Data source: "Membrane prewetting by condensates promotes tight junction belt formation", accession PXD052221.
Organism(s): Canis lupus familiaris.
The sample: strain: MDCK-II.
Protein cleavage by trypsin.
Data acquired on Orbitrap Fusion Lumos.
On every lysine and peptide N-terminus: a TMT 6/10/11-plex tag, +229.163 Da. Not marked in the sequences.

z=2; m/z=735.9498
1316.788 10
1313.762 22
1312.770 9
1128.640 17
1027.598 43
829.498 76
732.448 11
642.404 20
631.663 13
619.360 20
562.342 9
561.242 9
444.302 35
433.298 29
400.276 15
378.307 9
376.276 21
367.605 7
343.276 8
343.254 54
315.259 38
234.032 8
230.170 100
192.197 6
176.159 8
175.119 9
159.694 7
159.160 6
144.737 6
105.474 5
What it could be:
1) ITPTPLGEGK (0.99)
Modifications: only the fixed ones; Explained intensity: 75%; Bond coverage: 8 of 9; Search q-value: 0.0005; Measured neutral mass: 1469.885 Da
Ions assigned: {"y1": 376.276, "y2": 433.298, "y3": 562.342, "y4": 619.360, "y5": 732.448, "y6": 829.498, "y8": 1027.598, "y9": 1128.640, "b1": 343.254, "b2": 444.302, "b4": 642.404, "a1": 315.259, "whole tag": 230.170}